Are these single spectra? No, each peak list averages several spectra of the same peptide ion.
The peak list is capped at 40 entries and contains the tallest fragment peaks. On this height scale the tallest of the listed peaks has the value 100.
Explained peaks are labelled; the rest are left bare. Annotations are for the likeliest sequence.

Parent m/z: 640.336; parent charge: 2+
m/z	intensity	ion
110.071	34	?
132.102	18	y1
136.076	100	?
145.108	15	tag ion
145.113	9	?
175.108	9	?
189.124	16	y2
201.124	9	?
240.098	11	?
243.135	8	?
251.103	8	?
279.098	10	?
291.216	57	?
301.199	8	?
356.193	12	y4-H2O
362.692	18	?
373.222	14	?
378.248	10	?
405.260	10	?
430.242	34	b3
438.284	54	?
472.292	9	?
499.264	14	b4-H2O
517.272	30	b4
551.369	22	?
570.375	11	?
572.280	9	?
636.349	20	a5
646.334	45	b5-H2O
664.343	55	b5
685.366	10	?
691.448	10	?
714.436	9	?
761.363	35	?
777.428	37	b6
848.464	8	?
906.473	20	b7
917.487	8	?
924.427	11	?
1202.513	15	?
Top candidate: [iTRAQ4plex]-VADSFLEQGGL (confident, 99%)
PTMs: an iTRAQ 4-plex tag on the N-terminus
Molecular formula: C54[13C]3H90N13[15N]O19
Matched intensity: 37%
Cleavages seen: 7 of 10

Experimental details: Sample origin: Plasmodium falciparum. The technique used to fragment the peptides was HCD.